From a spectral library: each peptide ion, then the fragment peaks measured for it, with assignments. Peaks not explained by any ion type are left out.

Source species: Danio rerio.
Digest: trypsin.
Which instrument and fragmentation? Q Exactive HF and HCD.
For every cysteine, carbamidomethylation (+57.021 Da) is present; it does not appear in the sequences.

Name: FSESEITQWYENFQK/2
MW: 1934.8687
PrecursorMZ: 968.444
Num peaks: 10
346.140 224 b3-18
422.240 204 y3
451.180 180 b4
536.288 384 y4
665.325 459 y5
828.386 569 y6
1014.468 730 y7
1142.529 329 y8
1243.576 999 y9
1356.661 339 y10
Probability: 99%